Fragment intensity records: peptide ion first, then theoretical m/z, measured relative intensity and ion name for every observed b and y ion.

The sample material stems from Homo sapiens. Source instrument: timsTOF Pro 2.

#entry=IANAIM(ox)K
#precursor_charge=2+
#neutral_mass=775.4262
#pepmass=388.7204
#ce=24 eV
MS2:
(294.148 254) "y2"
(299.171 181) "b3"
(370.208 215) "b4"
(407.232 162) "y3"
(478.269 60) "y4"
(592.312 465) "y5"
(663.349 1000) "y6"
$$$$

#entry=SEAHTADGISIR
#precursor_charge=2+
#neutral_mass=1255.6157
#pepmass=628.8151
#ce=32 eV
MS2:
(375.235 322) "y3"
(425.178 940) "b4"
(526.226 702) "b5"
(545.341 631) "y5"
(660.367 286) "y6"
(712.290 464) "b7"
(731.405 1000) "y7"
(832.452 1000) "y8"
(882.395 619) "b9"
(969.511 476) "y9"
(1040.548 155) "y10"
$$$$

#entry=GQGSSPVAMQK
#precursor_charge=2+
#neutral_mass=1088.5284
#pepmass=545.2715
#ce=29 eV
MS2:
(243.109 71) "b3"
(275.171 154) "y2"
(330.141 24) "b4"
(406.212 154) "y3"
(417.173 42) "b5"
(477.249 158) "y4"
(514.226 56) "b6"
(576.317 82) "y5"
(613.294 48) "b7"
(673.370 492) "y6"
(684.331 47) "b8"
(760.402 356) "y7"
(815.372 38) "b9"
(847.434 100) "y8"
(904.456 1000) "y9"
(943.430 10) "b10"
$$$$

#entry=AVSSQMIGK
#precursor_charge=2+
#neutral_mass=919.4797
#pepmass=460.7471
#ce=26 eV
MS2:
(204.134 56) "y2"
(258.145 63) "b3"
(317.218 111) "y3"
(448.259 91) "y4"
(473.235 48) "b5"
(576.317 109) "y5"
(604.276 109) "b6"
(663.349 179) "y6"
(717.360 20) "b7"
(750.381 1000) "y7"
(774.381 87) "b8"
(849.450 246) "y8"
$$$$

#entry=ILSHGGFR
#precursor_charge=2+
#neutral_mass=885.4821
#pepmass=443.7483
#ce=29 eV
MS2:
(227.175 76) "b2"
(314.207 41) "b3"
(322.187 76) "y2"
(379.209 81) "y3"
(436.230 470) "y4"
(565.309 49) "b6"
(573.289 299) "y5"
(660.321 1000) "y6"
(712.378 24) "b7"
(773.405 260) "y7"
$$$$

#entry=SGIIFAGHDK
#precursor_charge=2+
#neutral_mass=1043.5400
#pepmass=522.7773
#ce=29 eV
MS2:
(258.145 166) "b3"
(262.140 65) "y2"
(371.229 102) "b4"
(399.199 172) "y3"
(456.220 150) "y4"
(518.297 11) "b5"
(527.257 427) "y5"
(589.334 54) "b6"
(646.356 63) "b7"
(674.326 1000) "y6"
(783.415 51) "b8"
(787.410 546) "y7"
(898.442 17) "b9"
(900.494 38) "y8"
(957.515 32) "y9"
$$$$

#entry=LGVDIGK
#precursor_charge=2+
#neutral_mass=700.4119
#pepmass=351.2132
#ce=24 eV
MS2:
(204.134 556) "y2"
(317.218 384) "y3"
(385.208 166) "b4"
(432.245 1000) "y4"
(498.292 278) "b5"
(531.314 669) "y5"
(555.314 358) "b6"
(588.335 285) "y6"
$$$$

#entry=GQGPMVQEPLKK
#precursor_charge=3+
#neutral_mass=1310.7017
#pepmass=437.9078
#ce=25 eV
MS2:
(275.208 744) "y2"
(371.727 793) "y6^2"
(471.202 397) "b5"
(485.345 645) "y4"
(486.781 364) "y8^2"
(535.307 810) "y9^2"
(563.818 570) "y10^2"
(570.270 388) "b6"
(614.387 760) "y5"
(742.446 1000) "y6"
(841.514 950) "y7"
(972.555 554) "y8"
$$$$

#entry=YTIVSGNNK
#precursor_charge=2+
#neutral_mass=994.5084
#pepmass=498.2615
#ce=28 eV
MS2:
(265.118 277) "b2"
(519.252 1000) "y5"
(618.321 653) "y6"
(731.405 396) "y7"
(832.452 396) "y8"
(849.410 555) "b8"
$$$$

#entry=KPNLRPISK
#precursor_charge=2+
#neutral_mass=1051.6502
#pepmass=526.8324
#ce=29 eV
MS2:
(234.145 340) "y2"
(600.383 538) "y5"
(609.383 377) "b5"
(713.467 226) "y6"
(827.510 1000) "y7"
(906.552 547) "b8"
(924.562 670) "y8"
$$$$